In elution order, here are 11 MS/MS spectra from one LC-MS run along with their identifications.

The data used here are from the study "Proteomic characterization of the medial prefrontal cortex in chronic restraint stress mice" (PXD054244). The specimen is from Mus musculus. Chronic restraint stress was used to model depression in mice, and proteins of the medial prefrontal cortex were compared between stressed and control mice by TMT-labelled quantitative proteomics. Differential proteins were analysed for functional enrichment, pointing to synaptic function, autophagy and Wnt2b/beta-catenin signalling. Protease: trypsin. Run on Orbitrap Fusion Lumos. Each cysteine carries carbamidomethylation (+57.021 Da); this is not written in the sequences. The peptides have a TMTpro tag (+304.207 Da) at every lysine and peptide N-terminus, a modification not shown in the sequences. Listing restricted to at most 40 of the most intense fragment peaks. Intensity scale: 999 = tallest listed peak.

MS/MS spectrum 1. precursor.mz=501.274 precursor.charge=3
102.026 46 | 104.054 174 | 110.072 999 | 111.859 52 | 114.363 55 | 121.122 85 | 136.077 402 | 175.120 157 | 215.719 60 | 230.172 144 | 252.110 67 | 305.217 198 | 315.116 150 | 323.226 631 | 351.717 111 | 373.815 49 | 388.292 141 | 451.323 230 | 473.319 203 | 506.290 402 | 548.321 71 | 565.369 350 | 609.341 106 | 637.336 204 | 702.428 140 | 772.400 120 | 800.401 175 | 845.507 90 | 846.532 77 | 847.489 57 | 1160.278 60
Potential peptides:
1. NSMYHNK [almost certain, 98%]
Calculated mass: 1500.8004 Da; Backbone bonds with an ion: 5 of 6; Protein: Protein arginine N-methyltransferase 8 (Prmt8, Q6PAK3); Taxon: Mus musculus
Ions assigned:
mz,ion
451.323,y1
565.369,y2
702.428,y3
351.717,y3^2
506.290,b2
637.336,b3
800.401,b4
609.341,a3
772.400,a4
252.110,internal-HN
104.054,M immonium
110.072,H immonium
136.077,Y immonium
305.217,tag ion

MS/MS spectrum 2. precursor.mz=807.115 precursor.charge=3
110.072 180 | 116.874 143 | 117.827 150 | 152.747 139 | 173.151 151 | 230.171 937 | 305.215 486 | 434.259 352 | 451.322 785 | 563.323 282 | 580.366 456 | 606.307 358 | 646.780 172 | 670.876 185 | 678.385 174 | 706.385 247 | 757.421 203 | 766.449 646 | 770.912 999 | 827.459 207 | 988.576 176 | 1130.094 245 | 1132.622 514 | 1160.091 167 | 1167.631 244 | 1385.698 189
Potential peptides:
1. EGDKSQSAEIWEK [almost certain, 99%]
Calculated mass: 2418.3212 Da; Backbone bonds with an ion: 9 of 12; Protein: Arginine/serine-rich coiled-coil protein 2 (Rsrc2, A2RTL5); Taxon: Mus musculus
Ions assigned:
mz,ion
451.322,y1
580.366,y2
766.449,y3
434.259,b1
606.307,b3
563.323,b5^2
670.876,b7^2
706.385,b8^2
770.912,b9^2
827.459,b10^2
305.215,tag ion

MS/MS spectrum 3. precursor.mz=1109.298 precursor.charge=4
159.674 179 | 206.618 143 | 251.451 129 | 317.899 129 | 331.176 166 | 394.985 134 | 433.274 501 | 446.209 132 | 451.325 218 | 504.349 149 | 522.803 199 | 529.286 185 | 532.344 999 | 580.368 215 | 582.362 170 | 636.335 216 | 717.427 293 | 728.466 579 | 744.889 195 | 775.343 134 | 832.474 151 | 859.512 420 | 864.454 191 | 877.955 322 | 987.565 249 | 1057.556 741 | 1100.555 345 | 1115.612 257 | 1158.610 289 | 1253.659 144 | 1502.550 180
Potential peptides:
1. QVPVMQGAGMQGASMQGGSQPGGFSPGQSQVTPQDHEK [highly likely, 90%]
Calculated mass: 4433.1448 Da; Backbone bonds with an ion: 13 of 37; Protein: Cleavage stimulation factor subunit 2 (Cstf2, Q8BIQ5); Taxon: Mus musculus
Ions assigned:
mz,ion
451.325,y1
580.368,y2
717.427,y3
1057.556,y6
529.286,y6^2
1158.610,y7
877.955,y13^2
1100.555,y18^2
433.274,b1
532.344,b2
728.466,b4
859.512,b5
987.565,b6
1115.612,b8
504.349,a2

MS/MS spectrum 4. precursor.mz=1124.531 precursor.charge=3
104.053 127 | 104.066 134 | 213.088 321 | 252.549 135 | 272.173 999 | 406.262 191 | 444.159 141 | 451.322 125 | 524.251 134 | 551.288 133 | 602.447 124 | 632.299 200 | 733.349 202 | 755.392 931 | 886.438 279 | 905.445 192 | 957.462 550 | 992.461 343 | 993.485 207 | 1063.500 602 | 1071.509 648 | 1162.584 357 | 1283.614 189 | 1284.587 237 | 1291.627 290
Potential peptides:
1. TFSDMANPDPDGSQNSLQVASTATSSGEPR [highly likely, 90%]
Calculated mass: 3370.5544 Da; Backbone bonds with an ion: 13 of 29; Protein: Membrane-associated phosphatidylinositol transfer protein 1 (Pitpnm1, O35954); Taxon: Mus musculus
Ions assigned:
mz,ion
272.173,y2
632.299,y6
733.349,y7
905.445,y9
992.461,y10
1063.500,y11
1162.584,y12
406.262,b1
755.392,b4
886.438,b5
957.462,b6
1071.509,b7
1283.614,b9
213.088,internal-PD
104.053,M immonium

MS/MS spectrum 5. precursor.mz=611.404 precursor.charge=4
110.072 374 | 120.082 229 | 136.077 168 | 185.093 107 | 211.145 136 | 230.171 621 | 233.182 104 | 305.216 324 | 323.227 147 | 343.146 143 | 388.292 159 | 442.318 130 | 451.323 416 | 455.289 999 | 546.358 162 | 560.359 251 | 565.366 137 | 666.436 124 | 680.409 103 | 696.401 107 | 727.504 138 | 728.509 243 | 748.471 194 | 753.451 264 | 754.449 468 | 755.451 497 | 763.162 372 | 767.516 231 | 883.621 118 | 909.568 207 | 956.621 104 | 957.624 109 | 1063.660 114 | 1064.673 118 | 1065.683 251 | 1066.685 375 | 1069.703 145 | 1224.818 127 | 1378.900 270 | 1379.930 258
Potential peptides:
1. GKDPLVLLDKK [almost certain, 99%]
Calculated mass: 2441.5728 Da; Backbone bonds with an ion: 6 of 10; Protein: Reticulon-3 (Rtn3, Q9ES97); Taxon: Mus musculus
Ions assigned:
mz,ion
451.323,y1
883.621,y2
442.318,y2^2
1224.818,y5
767.516,y8^2
909.568,b3
455.289,b3^2
560.359,b5^2
666.436,b7^2
305.216,tag ion

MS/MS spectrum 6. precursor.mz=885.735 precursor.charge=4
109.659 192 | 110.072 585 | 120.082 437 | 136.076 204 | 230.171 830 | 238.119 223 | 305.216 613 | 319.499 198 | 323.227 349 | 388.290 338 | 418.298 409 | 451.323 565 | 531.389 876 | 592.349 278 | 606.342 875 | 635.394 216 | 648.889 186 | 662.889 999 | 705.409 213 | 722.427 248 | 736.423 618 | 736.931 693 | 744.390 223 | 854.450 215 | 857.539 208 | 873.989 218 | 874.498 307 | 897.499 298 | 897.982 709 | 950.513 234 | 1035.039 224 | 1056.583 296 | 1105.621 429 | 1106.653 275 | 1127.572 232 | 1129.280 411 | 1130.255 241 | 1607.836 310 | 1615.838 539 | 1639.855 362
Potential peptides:
1. EKESEIFFQPSQGYRPPPFSEK [highly likely, 90%]
Calculated mass: 3538.8918 Da; Backbone bonds with an ion: 6 of 21; Protein: DmX-like protein 2 (Dmxl2, Q8BPN8); Taxon: Mus musculus
Ions assigned:
mz,ion
451.323,y1
1105.621,y7
1035.039,y15^2
606.342,b5^2
662.889,b6^2
736.423,b7^2
873.989,b9^2
120.082,F immonium
136.076,Y immonium
305.216,tag ion
736.931,b7^2 isotope
874.498,b9^2 isotope

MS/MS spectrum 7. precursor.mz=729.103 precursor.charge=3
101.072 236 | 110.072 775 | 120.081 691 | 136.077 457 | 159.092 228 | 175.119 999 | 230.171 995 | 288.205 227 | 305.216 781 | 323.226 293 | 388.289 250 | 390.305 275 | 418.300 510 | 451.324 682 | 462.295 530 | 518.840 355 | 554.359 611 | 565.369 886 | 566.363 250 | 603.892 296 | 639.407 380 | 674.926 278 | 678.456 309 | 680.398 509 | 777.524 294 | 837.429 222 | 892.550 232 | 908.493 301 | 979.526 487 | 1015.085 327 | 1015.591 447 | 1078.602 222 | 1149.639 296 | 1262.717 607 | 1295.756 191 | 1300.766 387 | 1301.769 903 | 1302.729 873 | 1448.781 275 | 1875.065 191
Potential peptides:
1. KADLAVAAFTITAER [almost certain, 99%]
Calculated mass: 2184.2763 Da; Backbone bonds with an ion: 8 of 14; Protein: Glutamate receptor ionotropic, kainate 5 (Grik5, Q61626); Taxon: Mus musculus
Ions assigned:
mz,ion
175.119,y1
908.493,y8
979.526,y9
1078.602,y10
1149.639,y11
1262.717,y12
1448.781,y14
462.295,b3^2
518.840,b4^2
554.359,b5^2
603.892,b6^2
639.407,b7^2
674.926,b8^2
120.081,F immonium
305.216,tag ion

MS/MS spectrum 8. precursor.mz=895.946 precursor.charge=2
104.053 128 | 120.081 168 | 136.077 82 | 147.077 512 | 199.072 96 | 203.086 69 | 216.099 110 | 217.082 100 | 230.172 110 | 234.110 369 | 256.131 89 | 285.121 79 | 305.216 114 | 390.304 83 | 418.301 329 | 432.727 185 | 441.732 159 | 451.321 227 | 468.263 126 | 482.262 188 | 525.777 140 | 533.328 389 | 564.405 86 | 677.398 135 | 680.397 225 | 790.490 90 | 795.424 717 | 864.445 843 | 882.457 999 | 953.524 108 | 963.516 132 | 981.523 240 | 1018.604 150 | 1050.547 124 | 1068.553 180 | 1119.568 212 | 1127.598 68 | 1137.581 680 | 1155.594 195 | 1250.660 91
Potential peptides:
1. IDFDSVSSIMASSQ [almost certain, 99%]
Calculated mass: 1789.8729 Da; Backbone bonds with an ion: 10 of 13; Protein: Eukaryotic translation initiation factor 3 subunit K (Eif3k, Q9DBZ5); Taxon: Mus musculus
Ions assigned:
mz,ion
147.077,y1
234.110,y2
418.301,b1
533.328,b2
680.397,b3
795.424,b4
882.457,b5
981.523,b6
1068.553,b7
1155.594,b8
216.099,y2-H2O
217.082,y2-NH3
864.445,b5-H2O
963.516,b6-H2O
1050.547,b7-H2O
1137.581,b8-H2O
1250.660,b9-H2O
390.304,a1
953.524,a6
1127.598,a8
203.086,internal-MA
104.053,M immonium
120.081,F immonium
305.216,tag ion

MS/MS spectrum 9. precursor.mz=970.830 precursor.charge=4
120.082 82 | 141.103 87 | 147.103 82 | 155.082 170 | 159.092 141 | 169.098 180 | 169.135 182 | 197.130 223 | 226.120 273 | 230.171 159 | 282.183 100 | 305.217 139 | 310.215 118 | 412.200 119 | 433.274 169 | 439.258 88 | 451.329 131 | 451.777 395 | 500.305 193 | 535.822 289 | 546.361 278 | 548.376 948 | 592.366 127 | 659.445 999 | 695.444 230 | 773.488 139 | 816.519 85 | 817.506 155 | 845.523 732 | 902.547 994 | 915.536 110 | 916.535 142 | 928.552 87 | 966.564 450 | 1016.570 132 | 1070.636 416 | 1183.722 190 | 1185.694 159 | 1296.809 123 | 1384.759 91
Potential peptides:
1. QLLWGPALLITPVLEPGKTEVTGYFPK [almost certain, 99%]
Calculated mass: 3879.2736 Da; Backbone bonds with an ion: 14 of 26; Protein: Lysosomal alpha-glucosidase (Gaa, P70699); Taxon: Mus musculus
Ions assigned:
mz,ion
548.376,y2
695.444,y3
915.536,y5
1016.570,y6
966.564,y12^2
1185.694,y16^2
433.274,b1
546.361,b2
659.445,b3
845.523,b4
902.547,b5
1070.636,b7
1183.722,b8
1296.809,b9
141.103,internal-PA-CO
155.082,internal-GP
169.098,internal-PA
169.135,internal-PV-CO
197.130,internal-PV
226.120,internal-GPA
282.183,internal-PAL
310.215,internal-PVL
412.200,internal-WGPA
439.258,internal-PVLE
120.082,F immonium
159.092,W immonium
305.217,tag ion

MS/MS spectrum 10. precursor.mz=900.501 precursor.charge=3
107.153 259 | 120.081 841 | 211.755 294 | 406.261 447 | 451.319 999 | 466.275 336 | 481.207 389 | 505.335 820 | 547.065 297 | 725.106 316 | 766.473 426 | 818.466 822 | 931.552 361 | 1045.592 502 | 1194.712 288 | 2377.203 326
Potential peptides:
1. TVPTDINFANAVSDALDSLK [highly likely, 90%]
Calculated mass: 2698.4675 Da; Backbone bonds with an ion: 7 of 19; Protein: Glycerophosphocholine cholinephosphodiesterase ENPP6 (Enpp6, Q8BGN3); Taxon: Mus musculus
Ions assigned:
mz,ion
451.319,y1
766.473,y4
406.261,b1
505.335,b2
818.466,b5
931.552,b6
1045.592,b7
120.081,F immonium

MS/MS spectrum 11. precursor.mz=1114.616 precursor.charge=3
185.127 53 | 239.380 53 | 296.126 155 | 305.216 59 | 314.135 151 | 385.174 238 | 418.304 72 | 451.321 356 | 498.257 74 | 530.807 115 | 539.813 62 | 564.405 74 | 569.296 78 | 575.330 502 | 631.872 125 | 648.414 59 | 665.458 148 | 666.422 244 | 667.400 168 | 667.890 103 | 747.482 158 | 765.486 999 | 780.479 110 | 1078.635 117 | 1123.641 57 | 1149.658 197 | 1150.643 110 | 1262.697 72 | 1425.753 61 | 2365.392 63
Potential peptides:
1. LFTVPSEALAIAVATEWDSQQDTIK [highly likely, 90%]
Calculated mass: 3340.8052 Da; Backbone bonds with an ion: 10 of 24; Protein: ATP synthase mitochondrial F1 complex assembly factor 2 (Atpaf2, Q91YY4); Taxon: Mus musculus
Ions assigned:
mz,ion
451.321,y1
564.405,y2
665.458,y3
780.479,y4
1123.641,y7
418.304,b1
666.422,b3
765.486,b4
1078.635,b7
1149.658,b8
648.414,b3-H2O
747.482,b4-H2O
296.126,internal-PSE-H2O
314.135,internal-PSE
385.174,internal-PSEA
498.257,internal-PSEAL
569.296,internal-PSEALA
305.216,tag ion